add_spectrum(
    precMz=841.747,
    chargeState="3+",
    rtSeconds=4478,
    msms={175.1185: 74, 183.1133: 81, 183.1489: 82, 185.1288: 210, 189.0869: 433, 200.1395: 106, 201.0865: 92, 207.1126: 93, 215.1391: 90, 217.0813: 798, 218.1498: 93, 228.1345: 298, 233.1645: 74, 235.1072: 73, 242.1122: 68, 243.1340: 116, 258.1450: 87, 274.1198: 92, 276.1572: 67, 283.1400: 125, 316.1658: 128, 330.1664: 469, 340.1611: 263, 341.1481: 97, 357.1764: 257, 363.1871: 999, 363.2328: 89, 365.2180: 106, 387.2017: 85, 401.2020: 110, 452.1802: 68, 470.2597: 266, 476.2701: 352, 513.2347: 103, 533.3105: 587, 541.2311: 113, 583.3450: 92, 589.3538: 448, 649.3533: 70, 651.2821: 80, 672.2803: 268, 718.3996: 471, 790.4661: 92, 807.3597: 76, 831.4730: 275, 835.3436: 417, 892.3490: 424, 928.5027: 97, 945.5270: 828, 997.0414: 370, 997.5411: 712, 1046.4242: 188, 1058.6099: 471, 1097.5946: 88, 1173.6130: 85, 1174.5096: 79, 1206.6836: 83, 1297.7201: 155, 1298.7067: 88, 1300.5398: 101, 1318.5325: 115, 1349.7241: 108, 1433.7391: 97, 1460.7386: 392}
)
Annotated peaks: {"189.0869": "int TS", "200.1395": "int LN-CO", "207.1126": "int SF-CO", "215.1391": "int IE-CO", "217.0813": "int SE", "228.1345": "int LN", "235.1072": "int SF", "242.1122": "b3-H2O", "243.1340": "int IE", "258.1450": "y2-H2O", "276.1572": "y2", "283.1400": "int PGQ", "330.1664": "int ISE", "340.1611": "int GPGQ", "357.1764": "int NIE", "363.1871": "y3", "470.2597": "int LNIE", "476.2701": "y4", "541.2311": "b6", "589.3538": "y5", "672.2803": "b7", "718.3996": "y6", "831.4730": "y7", "835.3436": "b8", "892.3490": "b9", "928.5027": "y8-NH3", "945.5270": "y8", "1046.4242": "b11", "1058.6099": "y9", "1174.5096": "b12", "1300.5398": "b14-H2O", "1318.5325": "b14", "1349.7241": "y12", "1460.7386": "y13-NH3"}
Proposed peptide: GTTSGHMYGPGQGSFLNIELISEK (0.99)
Molecular formula: C110H171N29O37S
Matched intensity: 70%
Cleavages seen: 15 of 23
Protein: Dihydropyrimidine dehydrogenase [NADP(+)] (DPMN_064055, A0A9D4CCY5)
Protein positions: 593-616
Organism: Dreissena polymorpha
Neutral mass: 2522.219 Da
Order not fixed by the main ion series: G1-H6, P10-G11, G13-S14, E23-K24

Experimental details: Sample: Dreissena polymorpha. Cleaved with trypsin. The data come from Q Exactive HF.